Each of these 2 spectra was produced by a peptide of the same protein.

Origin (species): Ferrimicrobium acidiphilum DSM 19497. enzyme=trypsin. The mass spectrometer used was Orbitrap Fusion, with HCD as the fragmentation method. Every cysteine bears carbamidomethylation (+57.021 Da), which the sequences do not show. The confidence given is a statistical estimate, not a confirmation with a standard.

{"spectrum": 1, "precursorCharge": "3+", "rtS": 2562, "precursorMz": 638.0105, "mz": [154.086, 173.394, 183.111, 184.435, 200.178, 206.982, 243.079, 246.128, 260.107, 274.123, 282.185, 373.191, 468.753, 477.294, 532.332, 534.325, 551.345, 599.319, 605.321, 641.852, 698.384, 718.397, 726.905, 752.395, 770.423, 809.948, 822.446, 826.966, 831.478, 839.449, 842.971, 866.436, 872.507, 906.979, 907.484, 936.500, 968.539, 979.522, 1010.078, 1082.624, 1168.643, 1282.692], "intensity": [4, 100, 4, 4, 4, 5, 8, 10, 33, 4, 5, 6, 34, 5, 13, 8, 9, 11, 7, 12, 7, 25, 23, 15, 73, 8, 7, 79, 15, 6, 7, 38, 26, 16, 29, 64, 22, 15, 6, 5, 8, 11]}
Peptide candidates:
#1 VCLSGLNSLHLADLMIR	99%
Fragment annotation:
532.33 y4
718.40 y6
831.48 y7
968.54 y8
1168.64 y10
1282.69 y11
641.85 y11^2+
726.91 y13^2+
770.42 y14^2+
826.97 y15^2+
906.98 y16^2+
260.11 b2
373.19 b3
246.13 internal CL-CO
274.12 internal CL
907.48 y16^2+ isotope

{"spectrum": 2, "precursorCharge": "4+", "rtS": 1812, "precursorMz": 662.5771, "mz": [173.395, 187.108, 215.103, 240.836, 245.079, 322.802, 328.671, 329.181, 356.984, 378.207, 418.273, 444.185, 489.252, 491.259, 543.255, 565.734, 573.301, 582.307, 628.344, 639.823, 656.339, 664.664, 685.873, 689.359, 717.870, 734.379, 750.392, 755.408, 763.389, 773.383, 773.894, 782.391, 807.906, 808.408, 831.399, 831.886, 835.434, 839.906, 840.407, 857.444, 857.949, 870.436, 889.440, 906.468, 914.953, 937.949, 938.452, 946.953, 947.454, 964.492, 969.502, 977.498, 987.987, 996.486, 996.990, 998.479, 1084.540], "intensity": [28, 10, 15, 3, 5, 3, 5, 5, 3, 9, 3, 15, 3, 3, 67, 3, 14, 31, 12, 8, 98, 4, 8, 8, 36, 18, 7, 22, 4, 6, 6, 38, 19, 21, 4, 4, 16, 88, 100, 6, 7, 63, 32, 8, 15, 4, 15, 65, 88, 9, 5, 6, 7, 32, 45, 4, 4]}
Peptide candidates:
#1 RGDDVIVDVDEGVRPETTM[+15.9949]ESLAK	99%
Fragment annotation:
418.27 y4
639.82 y11^2+
689.36 y12^2+
717.87 y13^2+
782.39 y14^2+
839.91 y15^2+
889.44 y16^2+
946.95 y17^2+
996.49 y18^2+
664.66 y18^3+
444.19 b4
543.26 b5
656.34 b6
328.67 b6^2+
755.41 b7
378.21 b7^2+
870.44 b8
969.50 b9
1084.54 b10
763.39 b14^2+
685.87 y13-CH4SO^2+
750.39 y14-CH4SO^2+
773.38 y14-H2O^2+
807.91 y15-CH4SO^2+
831.40 y15-NH3^2+
857.44 y16-CH4SO^2+
914.95 y17-CH4SO^2+
937.95 y17-H2O^2+
964.49 y18-CH4SO^2+
628.34 a6
187.11 internal DV-CO
215.10 internal DV
245.08 internal DE
808.41 y15-CH4SO^2+ isotope
840.41 y15^2+ isotope
857.95 y16-CH4SO^2+ isotope
947.45 y17^2+ isotope
996.99 y18^2+ isotope

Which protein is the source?
Probable acetyl-CoA acetyltransferase (FEAC_16510, A0A0D8FTW0).

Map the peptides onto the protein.
VCLSGLNSLHLADLMIR (87-103), RGDDVIVDVDEGVRPETTMESLAK (208-231).

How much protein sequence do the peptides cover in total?
Coverage = 41/393 residues = 10%.